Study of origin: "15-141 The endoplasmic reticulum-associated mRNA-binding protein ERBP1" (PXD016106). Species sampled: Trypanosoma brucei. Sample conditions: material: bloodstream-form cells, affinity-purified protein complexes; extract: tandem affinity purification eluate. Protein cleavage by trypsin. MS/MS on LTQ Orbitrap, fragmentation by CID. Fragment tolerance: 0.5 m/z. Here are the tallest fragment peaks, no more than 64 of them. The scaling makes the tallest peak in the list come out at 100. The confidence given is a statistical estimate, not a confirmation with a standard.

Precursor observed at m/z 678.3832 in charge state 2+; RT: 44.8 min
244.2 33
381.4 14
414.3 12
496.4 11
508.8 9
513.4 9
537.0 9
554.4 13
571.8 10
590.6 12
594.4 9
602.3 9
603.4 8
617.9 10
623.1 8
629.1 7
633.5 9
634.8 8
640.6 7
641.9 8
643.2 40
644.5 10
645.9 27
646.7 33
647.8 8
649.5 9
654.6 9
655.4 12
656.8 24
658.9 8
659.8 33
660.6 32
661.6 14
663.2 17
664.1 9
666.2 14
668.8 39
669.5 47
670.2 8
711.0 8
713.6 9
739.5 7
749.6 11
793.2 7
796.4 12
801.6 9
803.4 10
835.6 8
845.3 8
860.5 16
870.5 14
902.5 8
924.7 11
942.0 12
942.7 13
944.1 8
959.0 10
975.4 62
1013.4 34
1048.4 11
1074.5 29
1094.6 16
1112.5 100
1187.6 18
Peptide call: APLVDM[Oxidation]SLVAVPK (secure)
Modified residues: oxidation on M6; Monoisotopic mass: 1354.7530 Da; Precursor error: -0.9 ppm; Bond coverage: 9 of 12; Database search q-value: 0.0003; From protein: Cytoplasmic dynein 2 heavy chain 1 (Tb11.02.0030, Q386R7); Organism: Trypanosoma brucei; Observed mass: 1354.752 Da
Fragment matches: 244.2 is y2, 414.3 is y4, 513.4 is y5, 860.5 is y8, 975.4 is y9, 1074.5 is y10, 1187.6 is y11, 594.4 is y11++, 643.2 is b6, 1013.4 is b10, 1112.5 is b11, 1094.6 is b11-H2O, 669.5 is p-H2O++